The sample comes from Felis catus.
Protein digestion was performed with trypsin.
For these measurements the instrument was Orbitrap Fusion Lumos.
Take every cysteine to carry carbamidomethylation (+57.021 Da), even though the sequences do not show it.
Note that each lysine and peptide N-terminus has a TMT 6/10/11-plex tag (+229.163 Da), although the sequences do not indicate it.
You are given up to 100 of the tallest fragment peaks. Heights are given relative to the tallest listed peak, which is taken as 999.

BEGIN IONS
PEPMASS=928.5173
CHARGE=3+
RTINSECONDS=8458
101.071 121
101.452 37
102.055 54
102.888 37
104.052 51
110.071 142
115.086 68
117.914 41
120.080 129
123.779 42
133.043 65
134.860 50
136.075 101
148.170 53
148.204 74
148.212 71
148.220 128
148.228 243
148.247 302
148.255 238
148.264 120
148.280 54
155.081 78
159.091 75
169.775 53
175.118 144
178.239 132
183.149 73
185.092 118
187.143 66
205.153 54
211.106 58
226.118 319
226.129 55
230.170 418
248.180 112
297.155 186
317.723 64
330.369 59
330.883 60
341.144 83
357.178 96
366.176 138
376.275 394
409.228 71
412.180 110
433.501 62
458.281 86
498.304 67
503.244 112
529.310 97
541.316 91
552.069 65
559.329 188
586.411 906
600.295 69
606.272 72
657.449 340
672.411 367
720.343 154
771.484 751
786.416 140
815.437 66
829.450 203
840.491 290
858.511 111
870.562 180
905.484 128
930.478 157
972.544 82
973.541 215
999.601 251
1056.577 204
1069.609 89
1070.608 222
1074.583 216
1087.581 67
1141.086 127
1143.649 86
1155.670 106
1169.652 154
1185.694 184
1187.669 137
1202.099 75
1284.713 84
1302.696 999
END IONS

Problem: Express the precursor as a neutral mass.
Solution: It is 2782.530 Da, since (m/z − 1.00728) × 3 gives that value.

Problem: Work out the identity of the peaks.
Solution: 1302.696 = b10, 586.411 = y3, 771.484 = b5, 230.170 = whole tag, 376.275 = y1, 672.411 = b4, 657.449 = y4, 226.118 = internal PQ, 999.601 = y7, 1074.583 = b8, 973.541 = b7, 1056.577 = y18^2+, 559.329 = b3, 297.155 = internal PQA, 1185.694 = y9, 870.562 = y6, 1169.652 = b9-18, 1187.669 = b9, 101.071 = imm Q, 858.511 = b6, 412.180 = internal DPQA, 541.316 = b3-18, 458.281 = b2, 341.144 = internal DPQ, 102.055 = imm E

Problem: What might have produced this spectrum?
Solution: EVTIVSDTIDPQASVEVNAPLK
Conf.: high
Also possible: n/a

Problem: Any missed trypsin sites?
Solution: Zero.

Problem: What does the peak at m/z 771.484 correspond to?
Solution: m/z 771.484 is due to b5, that is, the first 5 residues (EVTIV), charge 1+.

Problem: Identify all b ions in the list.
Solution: b2, b3, b4, b5, b6, b7, b8, b9 and b10.

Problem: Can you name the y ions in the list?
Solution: y1, y3, y4, y6, y7, y9 and y18.